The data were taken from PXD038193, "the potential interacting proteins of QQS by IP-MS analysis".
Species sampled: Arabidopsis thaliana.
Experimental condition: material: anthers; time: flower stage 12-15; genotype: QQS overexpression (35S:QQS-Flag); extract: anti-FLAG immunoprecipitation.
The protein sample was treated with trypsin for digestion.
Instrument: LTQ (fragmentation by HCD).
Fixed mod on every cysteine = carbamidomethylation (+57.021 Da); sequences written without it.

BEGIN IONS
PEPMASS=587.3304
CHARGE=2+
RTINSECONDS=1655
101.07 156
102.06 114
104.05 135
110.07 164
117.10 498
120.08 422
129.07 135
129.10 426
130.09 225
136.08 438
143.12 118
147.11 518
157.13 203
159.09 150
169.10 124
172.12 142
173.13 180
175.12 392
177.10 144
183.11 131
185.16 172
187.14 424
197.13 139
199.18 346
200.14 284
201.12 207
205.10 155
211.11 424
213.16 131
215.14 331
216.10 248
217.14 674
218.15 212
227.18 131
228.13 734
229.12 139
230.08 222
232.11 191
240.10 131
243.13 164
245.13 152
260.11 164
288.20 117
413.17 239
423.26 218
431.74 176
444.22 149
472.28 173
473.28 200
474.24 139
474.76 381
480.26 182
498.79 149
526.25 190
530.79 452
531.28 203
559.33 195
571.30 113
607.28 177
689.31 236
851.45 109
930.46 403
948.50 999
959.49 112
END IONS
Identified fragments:
m/z 147.11: y1
m/z 530.79: y10++
m/z 129.10: y1-H2O
m/z 200.14: y2-H2O
m/z 130.09: y1-NH3
m/z 218.15: y2
m/z 201.12: y2-NH3
m/z 498.79: y10-CH4SO++
m/z 104.05: imm(M)
What it could be:
1) IPAM(+15.99)VDTLVAK, 90%
PTMs: oxidation on M4 | Matched intensity: 16% | Bond coverage: 3 of 10 | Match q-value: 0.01 | Observed mass: 1172.646 Da